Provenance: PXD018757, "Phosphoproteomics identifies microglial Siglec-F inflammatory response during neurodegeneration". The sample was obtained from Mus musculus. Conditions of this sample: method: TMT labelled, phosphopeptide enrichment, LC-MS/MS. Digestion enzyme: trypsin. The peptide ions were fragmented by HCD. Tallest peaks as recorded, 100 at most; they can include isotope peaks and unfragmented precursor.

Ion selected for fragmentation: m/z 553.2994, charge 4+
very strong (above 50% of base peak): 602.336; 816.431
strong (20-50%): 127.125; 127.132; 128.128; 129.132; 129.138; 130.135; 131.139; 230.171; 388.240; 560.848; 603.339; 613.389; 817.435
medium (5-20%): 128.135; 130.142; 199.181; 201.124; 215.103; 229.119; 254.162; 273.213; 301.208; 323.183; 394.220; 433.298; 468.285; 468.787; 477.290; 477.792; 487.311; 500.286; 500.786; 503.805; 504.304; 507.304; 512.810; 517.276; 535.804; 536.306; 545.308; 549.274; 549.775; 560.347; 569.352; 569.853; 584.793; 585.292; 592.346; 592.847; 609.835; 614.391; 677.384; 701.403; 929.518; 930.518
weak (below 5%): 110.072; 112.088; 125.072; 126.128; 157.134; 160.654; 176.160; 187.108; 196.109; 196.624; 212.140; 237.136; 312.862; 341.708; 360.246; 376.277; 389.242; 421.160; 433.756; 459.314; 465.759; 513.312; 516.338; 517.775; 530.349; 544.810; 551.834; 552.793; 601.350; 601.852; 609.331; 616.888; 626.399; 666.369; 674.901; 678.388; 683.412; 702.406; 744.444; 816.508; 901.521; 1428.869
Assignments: 376.277 (y1 +K(+229.16)), 433.298 (y2 +G), 677.384 (y4 +PM(+15.99)), 549.274 (y7++ +PRS(+79.97)), 584.793 (y8++ +A), 301.208 (b1 +(+229.16)-A), 388.240 (b2 +S), 487.311 (b3 +V), 602.336 (b4 +D), 701.403 (b5 +V), 816.431 (b6 +D), 929.518 (b7 +L), 516.338 (y3-CH4SO), 613.389 (y4-CH4SO), 500.286 (y7-H3PO4++), 517.276 (y7-CH4SO++), 535.804 (y8-H3PO4++), 552.793 (y8-CH4SO++), 592.346 (y9-H3PO4++), 674.901 (b11-H2O++), 273.213 (a1), 360.246 (a2), 459.314 (a3), 901.521 (a7), 187.108 (internal SV), 201.124 (internal DL-CO), 215.103 (internal VD), 229.119 (internal DL), 254.162 (internal PR), 421.160 (internal PRS(+79.97)), 112.088 (imm R-NH3), 230.171 (intact tag), 126.128 (reporter ion), 127.125 (reporter ion), 127.132 (reporter ion), 128.128 (reporter ion), 128.135 (reporter ion), 129.132 (reporter ion), 129.138 (reporter ion), 130.135 (reporter ion), 130.142 (reporter ion), 131.139 (reporter ion), 389.242 (b2 isotope), 500.786 (y7-H3PO4++ isotope), 517.775 (y7-CH4SO++ isotope), 536.306 (y8-H3PO4++ isotope), 549.775 (y7++ isotope), 585.292 (y8++ isotope), 592.847 (y9-H3PO4++ isotope), 603.339 (b4 isotope), 614.391 (y4-CH4SO isotope), 678.388 (y4 isotope), 702.406 (b5 isotope), 817.435 (b6 isotope), 930.518 (b7 isotope)
Shortlist:
#1 (+229.16)-ASVDVDLLAPRS(+79.97)PM(+15.99)GK(+229.16), 99%
Elemental formula: C87[13C]8H163N22[15N]2O31PS | Calculated monoisotopic mass: 2209.1584 Da | Precursor mass error: +4.6 ppm | Backbone bonds with an ion: 12 of 15 | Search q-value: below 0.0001 | Protein match: Phospholipid phosphatase-related protein type 3 (Plppr3, Q7TPB0) | Residues: 350-365 | Taxon: Mus musculus | Order taken from the database: P10-S12, P13-M14